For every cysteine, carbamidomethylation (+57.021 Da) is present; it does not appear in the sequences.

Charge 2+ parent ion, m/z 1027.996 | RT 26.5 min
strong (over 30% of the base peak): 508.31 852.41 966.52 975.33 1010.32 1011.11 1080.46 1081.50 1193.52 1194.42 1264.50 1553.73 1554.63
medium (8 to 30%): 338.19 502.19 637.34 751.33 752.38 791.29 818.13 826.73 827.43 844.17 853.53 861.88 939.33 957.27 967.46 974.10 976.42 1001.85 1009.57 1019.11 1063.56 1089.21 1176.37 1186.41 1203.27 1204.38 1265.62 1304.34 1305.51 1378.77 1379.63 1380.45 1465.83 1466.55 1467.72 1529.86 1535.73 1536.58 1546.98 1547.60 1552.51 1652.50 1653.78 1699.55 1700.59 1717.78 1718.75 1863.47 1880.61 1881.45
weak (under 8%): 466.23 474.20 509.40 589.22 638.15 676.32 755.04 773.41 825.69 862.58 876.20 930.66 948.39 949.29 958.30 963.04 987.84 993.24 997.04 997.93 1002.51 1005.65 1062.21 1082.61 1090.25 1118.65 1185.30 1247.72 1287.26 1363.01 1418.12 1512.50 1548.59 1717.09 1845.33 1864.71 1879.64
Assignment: STDVVSSN[Deamidated]ALNNTNEGLYR (0.98)
Chemical formula: C84H135N25O35
Cleavages seen: 12 of 18
Source protein: Oligopeptide ABC transporter, substrate binding protein (oppA, F9UN51)
Position in protein: 52-70
Observed mass: 2053.977 Da
Fragment assignments:
ion	m/z
y2	338.19
a5	474.20
b5	502.19
y4	508.31
y4 M+1	509.40
b6	589.22
y5	637.34
y5 M+1	638.15
b7	676.32
y6	751.33
y6 M+1	752.38
b8-H2O	773.41
b8	791.29
y7	852.41
y7 M+1	853.53
y8-H2O	948.39
y8	966.52
y8 M+1	967.46
b10	975.33
b10 M+1	976.42
p-H2O²⁺	1019.11
y9	1080.46
y9 M+1	1081.50
b12-NH3	1186.41
y10	1193.52
y10 M+1	1194.42
y11	1264.50
y11 M+1	1265.62
y12	1379.63
y12 M+1	1380.45
y13	1466.55
y13 M+1	1467.72
y14-H2O	1535.73
y14-NH3	1536.58
b15	1547.60
b15 M+1	1548.59
y14	1553.73
y14 M+1	1554.63
b17	1717.78
b17 M+1	1718.75

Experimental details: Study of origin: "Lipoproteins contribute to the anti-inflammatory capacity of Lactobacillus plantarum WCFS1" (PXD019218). The sample was sourced from Lactiplantibacillus plantarum WCFS1. Conditions of this sample: strain: WCFS1; material: culture supernatant proteins; medium: chemically defined medium; extract: TCA precipitation, SDS-PAGE gel slices; genotype: lgt deletion mutant; fraction: gel slice 5. The digestion used trypsin. Mass spectrometer: LTQ Orbitrap. Fragmentation method: CID. Fragment tolerance: 0.5 m/z.